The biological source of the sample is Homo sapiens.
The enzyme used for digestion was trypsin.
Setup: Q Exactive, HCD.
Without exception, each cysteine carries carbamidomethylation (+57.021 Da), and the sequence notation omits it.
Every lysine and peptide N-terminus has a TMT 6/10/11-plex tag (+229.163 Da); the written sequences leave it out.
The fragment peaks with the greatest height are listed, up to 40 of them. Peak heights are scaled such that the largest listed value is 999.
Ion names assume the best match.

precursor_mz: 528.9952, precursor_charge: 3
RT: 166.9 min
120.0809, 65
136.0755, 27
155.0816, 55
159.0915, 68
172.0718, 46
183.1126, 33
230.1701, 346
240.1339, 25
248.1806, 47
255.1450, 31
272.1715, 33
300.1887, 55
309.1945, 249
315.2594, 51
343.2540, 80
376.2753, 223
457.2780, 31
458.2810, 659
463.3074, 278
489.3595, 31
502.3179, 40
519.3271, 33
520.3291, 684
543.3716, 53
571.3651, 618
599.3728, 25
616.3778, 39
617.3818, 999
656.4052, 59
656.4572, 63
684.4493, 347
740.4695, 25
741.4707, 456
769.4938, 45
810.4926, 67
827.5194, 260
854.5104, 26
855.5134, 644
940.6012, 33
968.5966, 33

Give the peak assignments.
- 155.0816: int(PG)
- 172.0718: int(GN)
- 230.1701: whole tag
- 300.1887: y_4-H2O++
- 309.1945: y_4++
- 315.2594: a_1
- 343.2540: b_1
- 376.2753: y_1
- 458.2810: b_2
- 463.3074: y_2
- 502.3179: y_3-H2O
- 520.3291: y_3
- 543.3716: a_3
- 571.3651: b_3
- 599.3728: y_4-H2O
- 617.3818: y_4
- 656.4572: a_4
- 684.4493: b_4
- 741.4707: b_5
- 827.5194: a_6
- 855.5134: b_6
- 940.6012: a_7
- 968.5966: b_7

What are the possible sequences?
LDLLGNLPGSK (very high)

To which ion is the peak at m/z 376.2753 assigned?
At m/z 376.2753 the ion is y_1, which denotes the last residue (K), charge 1+.